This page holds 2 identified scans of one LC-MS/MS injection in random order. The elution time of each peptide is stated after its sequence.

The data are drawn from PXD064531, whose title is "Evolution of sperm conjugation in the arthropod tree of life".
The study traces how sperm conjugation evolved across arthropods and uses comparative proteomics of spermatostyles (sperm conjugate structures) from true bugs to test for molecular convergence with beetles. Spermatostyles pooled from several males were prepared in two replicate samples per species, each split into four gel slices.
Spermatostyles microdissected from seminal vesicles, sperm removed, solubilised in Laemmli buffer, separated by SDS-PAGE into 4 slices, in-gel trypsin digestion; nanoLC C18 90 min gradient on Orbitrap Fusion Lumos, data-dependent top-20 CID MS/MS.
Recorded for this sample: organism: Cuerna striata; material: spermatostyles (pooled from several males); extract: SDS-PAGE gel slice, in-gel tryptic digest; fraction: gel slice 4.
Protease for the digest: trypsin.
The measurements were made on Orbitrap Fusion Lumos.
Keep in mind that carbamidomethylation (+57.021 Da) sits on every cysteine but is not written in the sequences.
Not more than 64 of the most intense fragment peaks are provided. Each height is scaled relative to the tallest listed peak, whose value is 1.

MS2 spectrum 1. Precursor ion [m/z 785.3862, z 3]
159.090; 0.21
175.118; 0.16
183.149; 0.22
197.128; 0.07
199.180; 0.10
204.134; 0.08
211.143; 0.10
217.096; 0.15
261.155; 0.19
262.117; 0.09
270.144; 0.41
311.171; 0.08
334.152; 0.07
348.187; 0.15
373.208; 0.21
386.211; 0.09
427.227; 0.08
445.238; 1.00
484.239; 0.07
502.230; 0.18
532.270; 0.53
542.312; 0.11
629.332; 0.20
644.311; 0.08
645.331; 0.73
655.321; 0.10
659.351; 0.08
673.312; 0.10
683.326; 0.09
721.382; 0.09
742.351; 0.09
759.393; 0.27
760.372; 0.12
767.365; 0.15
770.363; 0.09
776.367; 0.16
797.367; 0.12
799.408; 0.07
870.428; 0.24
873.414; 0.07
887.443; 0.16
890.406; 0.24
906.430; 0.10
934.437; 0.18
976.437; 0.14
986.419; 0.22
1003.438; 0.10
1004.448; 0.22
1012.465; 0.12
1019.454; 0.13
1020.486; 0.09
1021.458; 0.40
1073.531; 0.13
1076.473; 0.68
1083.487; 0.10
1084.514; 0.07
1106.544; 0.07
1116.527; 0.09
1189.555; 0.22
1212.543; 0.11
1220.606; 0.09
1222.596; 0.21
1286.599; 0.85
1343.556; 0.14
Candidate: FNGGGHLNHSIFWQNLSPSGGK
P(correct): 99%
Marked peaks:
159.090 → Imm-W
204.134 → y2
261.155 → y3
262.117 → b2
348.187 → y4
427.227 → y5-H2O
445.238 → y5
502.230 → b10-H2O^2
532.270 → y6
683.326 → b7
759.393 → y8
797.367 → b8
870.428 → y9-NH3
887.443 → y9
906.430 → a9
934.437 → b9
1003.438 → b10-H2O
1004.448 → b10-NH3
1021.458 → b10
1073.531 → y10
1116.527 → b11-H2O
1220.606 → y11
Eluted at 80.8 min

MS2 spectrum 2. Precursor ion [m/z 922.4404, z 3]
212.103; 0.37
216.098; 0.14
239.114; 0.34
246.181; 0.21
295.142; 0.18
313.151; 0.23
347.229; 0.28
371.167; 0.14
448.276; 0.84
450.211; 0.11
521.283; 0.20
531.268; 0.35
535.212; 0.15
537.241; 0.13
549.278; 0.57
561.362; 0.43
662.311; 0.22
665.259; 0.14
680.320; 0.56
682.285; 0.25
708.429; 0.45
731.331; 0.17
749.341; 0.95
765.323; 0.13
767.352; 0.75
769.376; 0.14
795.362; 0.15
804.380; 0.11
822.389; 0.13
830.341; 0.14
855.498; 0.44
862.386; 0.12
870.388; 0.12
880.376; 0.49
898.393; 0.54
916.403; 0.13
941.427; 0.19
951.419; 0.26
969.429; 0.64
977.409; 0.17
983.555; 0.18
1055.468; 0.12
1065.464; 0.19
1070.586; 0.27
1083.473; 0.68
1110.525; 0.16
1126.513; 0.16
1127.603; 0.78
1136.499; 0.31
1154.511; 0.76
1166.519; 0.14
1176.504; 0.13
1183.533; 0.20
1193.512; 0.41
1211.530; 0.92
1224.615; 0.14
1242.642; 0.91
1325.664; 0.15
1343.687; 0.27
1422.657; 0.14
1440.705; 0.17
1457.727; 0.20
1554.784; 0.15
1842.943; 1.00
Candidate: HTGPGVMSMANAGPNTN[Deamidated]GSQFFITTVK
P(correct): 99%
Marked peaks:
212.103 → internal PN
216.098 → internal NT
239.114 → b2
246.181 → y2
295.142 → internal FF
313.151 → internal PNT
347.229 → y3
448.276 → y4
450.211 → b5
521.283 → a6
531.268 → b6-H2O
549.278 → b6
561.362 → y5
662.311 → b7-H2O
680.320 → b7
708.429 → y6
749.341 → b8-H2O
767.352 → b8
769.376 → y14-NH3^2
855.498 → y7
880.376 → b9-H2O
898.393 → b9
941.427 → a10
951.419 → b10-H2O
969.429 → b10
983.555 → y8
1065.464 → b11-H2O
1070.586 → y9
1083.473 → b11
1126.513 → a12
1127.603 → y10
1136.499 → b12-H2O
1154.511 → b12
1183.533 → a13
1193.512 → b13-H2O
1211.530 → b13
1242.642 → y11
1325.664 → y12-H2O
1343.687 → y12
1440.705 → y13-NH3
1457.727 → y13
1554.784 → y14
Eluted at 88.0 min